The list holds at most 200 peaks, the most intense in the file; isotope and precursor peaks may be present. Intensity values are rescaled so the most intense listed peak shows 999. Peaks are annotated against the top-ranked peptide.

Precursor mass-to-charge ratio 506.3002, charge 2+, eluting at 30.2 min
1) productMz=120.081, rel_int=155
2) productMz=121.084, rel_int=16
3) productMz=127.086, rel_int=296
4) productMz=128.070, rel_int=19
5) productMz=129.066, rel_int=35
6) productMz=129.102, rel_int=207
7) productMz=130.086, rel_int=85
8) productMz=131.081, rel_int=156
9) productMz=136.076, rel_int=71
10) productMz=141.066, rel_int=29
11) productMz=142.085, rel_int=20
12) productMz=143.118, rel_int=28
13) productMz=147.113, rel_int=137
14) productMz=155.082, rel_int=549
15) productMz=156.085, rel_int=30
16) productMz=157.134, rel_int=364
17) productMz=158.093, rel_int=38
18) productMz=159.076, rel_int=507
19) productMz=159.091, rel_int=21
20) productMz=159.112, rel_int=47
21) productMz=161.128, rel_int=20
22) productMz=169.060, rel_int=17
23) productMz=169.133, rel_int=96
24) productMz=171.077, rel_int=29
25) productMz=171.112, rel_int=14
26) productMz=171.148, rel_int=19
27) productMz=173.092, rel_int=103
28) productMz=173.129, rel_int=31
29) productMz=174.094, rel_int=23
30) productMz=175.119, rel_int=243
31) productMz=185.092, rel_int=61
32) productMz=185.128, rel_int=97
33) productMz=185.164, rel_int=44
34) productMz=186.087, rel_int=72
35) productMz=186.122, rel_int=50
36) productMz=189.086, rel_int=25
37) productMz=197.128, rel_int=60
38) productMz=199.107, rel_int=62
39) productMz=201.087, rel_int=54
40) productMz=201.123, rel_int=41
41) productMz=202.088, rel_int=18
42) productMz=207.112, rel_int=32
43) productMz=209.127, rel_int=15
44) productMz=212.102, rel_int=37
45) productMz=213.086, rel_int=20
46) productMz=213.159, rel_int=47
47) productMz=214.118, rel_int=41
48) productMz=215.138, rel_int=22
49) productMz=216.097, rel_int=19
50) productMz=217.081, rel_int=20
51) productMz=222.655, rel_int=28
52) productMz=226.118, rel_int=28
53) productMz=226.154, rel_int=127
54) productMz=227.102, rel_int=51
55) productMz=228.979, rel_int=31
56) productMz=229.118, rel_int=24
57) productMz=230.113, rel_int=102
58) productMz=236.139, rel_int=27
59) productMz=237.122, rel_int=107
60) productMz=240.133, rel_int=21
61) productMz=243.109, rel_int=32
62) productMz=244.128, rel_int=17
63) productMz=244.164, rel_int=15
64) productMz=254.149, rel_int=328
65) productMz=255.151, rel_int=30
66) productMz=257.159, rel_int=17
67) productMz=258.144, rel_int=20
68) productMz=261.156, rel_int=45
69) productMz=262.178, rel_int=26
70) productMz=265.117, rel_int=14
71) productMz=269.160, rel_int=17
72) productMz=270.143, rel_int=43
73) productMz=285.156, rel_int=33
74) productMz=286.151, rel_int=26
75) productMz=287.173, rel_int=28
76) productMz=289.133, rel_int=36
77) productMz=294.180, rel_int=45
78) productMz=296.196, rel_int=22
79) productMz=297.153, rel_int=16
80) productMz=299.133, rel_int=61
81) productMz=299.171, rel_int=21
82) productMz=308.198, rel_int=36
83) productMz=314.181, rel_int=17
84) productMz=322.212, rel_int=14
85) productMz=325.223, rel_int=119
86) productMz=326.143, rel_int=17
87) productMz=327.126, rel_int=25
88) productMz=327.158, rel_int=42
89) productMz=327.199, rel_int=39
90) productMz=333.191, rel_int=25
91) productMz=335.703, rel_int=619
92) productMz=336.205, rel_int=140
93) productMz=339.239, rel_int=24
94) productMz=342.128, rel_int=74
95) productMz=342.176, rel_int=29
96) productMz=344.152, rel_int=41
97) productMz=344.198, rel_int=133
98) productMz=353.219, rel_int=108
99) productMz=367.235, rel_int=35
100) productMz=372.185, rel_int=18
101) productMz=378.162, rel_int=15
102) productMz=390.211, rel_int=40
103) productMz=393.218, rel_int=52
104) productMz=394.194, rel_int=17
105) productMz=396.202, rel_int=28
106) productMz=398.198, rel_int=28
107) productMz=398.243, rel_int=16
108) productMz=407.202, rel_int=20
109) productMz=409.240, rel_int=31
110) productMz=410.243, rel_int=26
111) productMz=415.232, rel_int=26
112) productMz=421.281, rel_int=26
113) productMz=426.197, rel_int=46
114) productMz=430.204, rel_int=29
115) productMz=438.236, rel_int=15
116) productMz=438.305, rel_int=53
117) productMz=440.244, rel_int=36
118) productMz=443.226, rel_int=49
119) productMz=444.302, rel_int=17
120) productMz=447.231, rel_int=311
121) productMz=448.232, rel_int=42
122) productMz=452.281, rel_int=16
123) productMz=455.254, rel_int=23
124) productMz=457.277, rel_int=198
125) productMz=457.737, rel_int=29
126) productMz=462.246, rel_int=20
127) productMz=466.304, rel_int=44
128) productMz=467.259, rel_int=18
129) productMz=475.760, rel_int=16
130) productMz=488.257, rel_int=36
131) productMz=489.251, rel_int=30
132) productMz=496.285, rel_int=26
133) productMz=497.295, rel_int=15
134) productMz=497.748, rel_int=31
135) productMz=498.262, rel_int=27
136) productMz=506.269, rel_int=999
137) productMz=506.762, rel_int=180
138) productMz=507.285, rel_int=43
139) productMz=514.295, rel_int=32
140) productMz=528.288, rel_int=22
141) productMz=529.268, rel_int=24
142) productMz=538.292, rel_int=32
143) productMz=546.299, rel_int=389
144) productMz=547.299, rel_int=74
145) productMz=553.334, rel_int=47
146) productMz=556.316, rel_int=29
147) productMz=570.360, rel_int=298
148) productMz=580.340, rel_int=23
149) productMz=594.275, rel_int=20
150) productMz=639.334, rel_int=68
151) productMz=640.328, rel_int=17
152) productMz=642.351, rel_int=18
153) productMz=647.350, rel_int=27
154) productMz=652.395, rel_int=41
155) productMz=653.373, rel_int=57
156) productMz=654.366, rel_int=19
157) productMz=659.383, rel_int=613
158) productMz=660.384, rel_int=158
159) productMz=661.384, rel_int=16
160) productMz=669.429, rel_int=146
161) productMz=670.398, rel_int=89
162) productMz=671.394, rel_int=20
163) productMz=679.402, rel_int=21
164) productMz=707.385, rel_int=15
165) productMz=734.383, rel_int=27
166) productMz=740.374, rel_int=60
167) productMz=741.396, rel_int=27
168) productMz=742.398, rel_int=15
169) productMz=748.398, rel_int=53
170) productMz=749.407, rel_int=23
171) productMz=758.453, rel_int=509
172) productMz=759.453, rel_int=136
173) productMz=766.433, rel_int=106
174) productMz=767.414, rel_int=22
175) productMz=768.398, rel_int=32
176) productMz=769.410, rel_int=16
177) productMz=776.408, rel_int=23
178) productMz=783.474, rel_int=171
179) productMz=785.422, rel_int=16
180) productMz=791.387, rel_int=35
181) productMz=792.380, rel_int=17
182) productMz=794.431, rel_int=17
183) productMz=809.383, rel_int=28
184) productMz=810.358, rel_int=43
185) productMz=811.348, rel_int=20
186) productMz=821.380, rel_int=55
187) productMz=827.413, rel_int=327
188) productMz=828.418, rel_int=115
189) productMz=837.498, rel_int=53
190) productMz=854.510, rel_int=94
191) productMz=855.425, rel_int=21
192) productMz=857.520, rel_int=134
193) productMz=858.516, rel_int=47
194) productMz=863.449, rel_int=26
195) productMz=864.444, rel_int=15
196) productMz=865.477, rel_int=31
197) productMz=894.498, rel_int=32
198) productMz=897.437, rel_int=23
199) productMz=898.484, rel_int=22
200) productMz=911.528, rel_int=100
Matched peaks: 175.12 = y1 +R, 390.21 = y3 +SQ, 447.23 = y4 +G, 546.30 = y5 +V, 659.38 = y6 +L, 758.45 = y7 +V, 857.52 = y8 +V, 155.08 = b2 +GP, 254.15 = b3 +V, 353.22 = b4 +V, 466.30 = b5 +L, 158.09 = y1-NH3, 286.15 = y2-NH3, 430.20 = y4-NH3, 528.29 = y5-H2O, 529.27 = y5-NH3, 642.35 = y6-NH3, 236.14 = b3-H2O, 127.09 = a2, 226.15 = a3, 325.22 = a4, 438.31 = a5, 497.30 = parent-H2O^2, 226.12 = internal VGS-H2O, 244.13 = internal VGS, 296.20 = internal PVV, 372.19 = internal VGSQ, 156.09 = b2 iso1, 255.15 = b3 iso1, 448.23 = y4 iso1, 547.30 = y5 iso1, 660.38 = y6 iso1, 661.38 = y6 iso2, 759.45 = y7 iso1, 858.52 = y8 iso1
Best candidate: GPVVLVGSQR, probability 0.99
Mods: none; Elemental formula: C44H78N14O13; Precursor mass error: -1.4 ppm; Matched intensity: 32%; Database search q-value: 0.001; Measured neutral mass: 1010.586 Da; Termini: one end was not made by the enzyme

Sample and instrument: Conditions of this sample: organism: Metallosphaera javensis; material: whole cells; treatment: none (host monoculture). Proteins were cut into peptides with trypsin. Setup: Orbitrap Exploris 480, HCD.